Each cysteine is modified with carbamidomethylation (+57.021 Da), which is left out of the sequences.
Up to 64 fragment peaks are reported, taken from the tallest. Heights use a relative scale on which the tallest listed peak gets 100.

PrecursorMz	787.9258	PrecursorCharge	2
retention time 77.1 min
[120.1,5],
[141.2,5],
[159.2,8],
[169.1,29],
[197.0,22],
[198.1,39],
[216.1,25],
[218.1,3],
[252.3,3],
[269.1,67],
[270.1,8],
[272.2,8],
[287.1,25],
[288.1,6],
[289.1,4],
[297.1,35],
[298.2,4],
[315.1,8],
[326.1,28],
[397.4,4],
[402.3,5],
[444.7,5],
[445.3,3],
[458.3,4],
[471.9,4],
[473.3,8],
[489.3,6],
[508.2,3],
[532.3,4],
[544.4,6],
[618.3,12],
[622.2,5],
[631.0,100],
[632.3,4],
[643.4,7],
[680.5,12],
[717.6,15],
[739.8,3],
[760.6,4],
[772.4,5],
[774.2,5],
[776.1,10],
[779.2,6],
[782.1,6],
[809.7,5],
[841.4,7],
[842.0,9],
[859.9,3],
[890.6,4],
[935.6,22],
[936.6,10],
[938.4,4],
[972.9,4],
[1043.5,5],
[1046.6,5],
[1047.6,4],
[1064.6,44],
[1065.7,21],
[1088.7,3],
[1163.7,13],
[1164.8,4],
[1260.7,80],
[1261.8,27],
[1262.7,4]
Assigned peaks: {"y(2) +AK": 218.1, "y(4) +LA": 402.3, "y(5) +S": 489.3, "y(6) +E": 618.3, "y(7) +V": 717.6, "y(9) +FA": 935.6, "y(10) +E": 1064.6, "y(11) +V": 1163.7, "y(12) +P": 1260.7, "y(12)^2+": 631.0, "y(13)^2+ +V": 680.5, "b(3) +AGS": 216.1, "b(4) +V": 315.1, "y(3)-NH3": 272.2, "y(10)-H2O": 1046.6, "b(3)-H2O": 198.1, "b(4)-H2O": 297.1, "a(4)": 287.1, "imm F": 120.1, "y(9) 13C": 936.6, "y(10) 13C": 1065.7, "y(11) 13C": 1164.8, "y(12) 13C": 1261.8}
Sequences that fit:
1. AGSVPVEFAVESLAAK 99%
PTMs: none | Precursor mass error: +1.2 ppm | Matched intensity: 61% | Cleavages seen: 10 of 15 | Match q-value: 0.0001 | Observed mass: 1573.837 Da | Order taken from the database: A1-S3, F8-A9, L13-A14, A15-K16

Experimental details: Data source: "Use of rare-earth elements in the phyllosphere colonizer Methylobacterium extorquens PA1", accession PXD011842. The sample was obtained from Methylorubrum extorquens PA1. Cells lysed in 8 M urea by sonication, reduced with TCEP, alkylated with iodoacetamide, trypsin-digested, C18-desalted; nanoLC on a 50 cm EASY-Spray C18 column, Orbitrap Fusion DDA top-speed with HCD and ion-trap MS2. Conditions of this sample: strain: PA1; material: bacterial cells; setting: in planta (Arabidopsis thaliana phyllosphere). For digestion, trypsin was used. Acquisition details: instrument Orbitrap Fusion, fragmentation HCD. Fragment m/z values are accurate only to about 0.5.